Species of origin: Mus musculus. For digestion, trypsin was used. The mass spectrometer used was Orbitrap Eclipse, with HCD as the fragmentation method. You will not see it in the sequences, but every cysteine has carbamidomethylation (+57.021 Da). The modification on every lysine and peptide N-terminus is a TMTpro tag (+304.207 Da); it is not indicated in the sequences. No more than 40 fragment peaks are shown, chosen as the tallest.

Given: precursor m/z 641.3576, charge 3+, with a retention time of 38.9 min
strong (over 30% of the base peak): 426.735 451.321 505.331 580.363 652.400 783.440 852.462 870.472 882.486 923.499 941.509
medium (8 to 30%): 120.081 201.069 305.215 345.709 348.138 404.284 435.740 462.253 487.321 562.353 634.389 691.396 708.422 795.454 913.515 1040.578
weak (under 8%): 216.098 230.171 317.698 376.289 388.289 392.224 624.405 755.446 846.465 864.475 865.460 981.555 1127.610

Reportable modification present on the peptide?
No.

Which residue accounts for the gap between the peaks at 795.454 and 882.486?
That is a gap of 87.032, so it matches serine (S) (residue mass 87.032).

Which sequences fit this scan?
- VTFMSAVSSQEK (99%)

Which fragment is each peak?
- 451.321: y1
- 580.363: y2
- 708.422: y3
- 795.454: y4
- 882.486: y5
- 981.555: y6
- 404.284: b1
- 505.331: b2
- 652.400: b3
- 783.440: b4
- 870.472: b5
- 941.509: b6
- 1040.578: b7
- 1127.610: b8
- 562.353: y2-H2O
- 691.396: y3-NH3
- 345.709: y3-H2O++
- 864.475: y5-H2O
- 865.460: y5-NH3
- 487.321: b2-H2O
- 634.389: b3-H2O
- 852.462: b5-H2O
- 923.499: b6-H2O
- 376.289: a1
- 624.405: a3
- 755.446: a4
- 913.515: a6
- 216.098: SQ internal
- 120.081: imm. F
- 305.215: whole tag

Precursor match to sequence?
Since the calculated m/z is 641.3565, the error works out to +1.8 ppm.